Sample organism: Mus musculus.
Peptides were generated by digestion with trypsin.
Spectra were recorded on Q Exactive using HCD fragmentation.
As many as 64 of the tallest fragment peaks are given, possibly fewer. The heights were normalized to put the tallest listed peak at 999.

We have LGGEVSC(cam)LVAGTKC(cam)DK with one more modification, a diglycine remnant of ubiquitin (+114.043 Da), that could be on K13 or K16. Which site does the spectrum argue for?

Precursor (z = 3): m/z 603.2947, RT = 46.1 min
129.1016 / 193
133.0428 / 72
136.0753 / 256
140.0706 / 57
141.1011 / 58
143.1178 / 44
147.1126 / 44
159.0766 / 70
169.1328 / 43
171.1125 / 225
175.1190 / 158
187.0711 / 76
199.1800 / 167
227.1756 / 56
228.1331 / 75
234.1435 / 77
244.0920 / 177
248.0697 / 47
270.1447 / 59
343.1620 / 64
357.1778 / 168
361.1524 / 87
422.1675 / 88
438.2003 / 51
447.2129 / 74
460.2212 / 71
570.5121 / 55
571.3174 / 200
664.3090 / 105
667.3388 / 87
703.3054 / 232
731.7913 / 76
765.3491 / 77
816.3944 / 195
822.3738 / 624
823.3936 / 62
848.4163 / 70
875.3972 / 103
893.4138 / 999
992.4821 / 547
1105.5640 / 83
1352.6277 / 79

Ion(s) y1 at 147.1126 and y3 at 422.1675: match for K13, no match for K16. The site turns out to be K13: LGGEVSC(cam)LVAGTK(gg)C(cam)DK.

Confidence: almost certain, 99%
Matched peaks: 129.1016 = y1-H2O, 133.0428 = imm. C(cam), 143.1178 = a2, 147.1126 = y1, 159.0766 = int(GT), 171.1125 = b2, 187.0711 = int(GE), 228.1331 = b3, 244.0920 = int(GGE), 248.0697 = int(SC(cam)), 343.1620 = int(GGEV), 357.1778 = b4, 361.1524 = int(SC(cam)L), 422.1675 = y3, 438.2003 = y7-H2O²⁺, 447.2129 = y7²⁺, 460.2212 = int(VSC(cam)L), 664.3090 = y4, 703.3054 = b7, 765.3491 = y5, 816.3944 = b8, 822.3738 = y6, 875.3972 = y7-H2O, 893.4138 = y7, 992.4821 = y8, 1105.5640 = y9, 1352.6277 = y11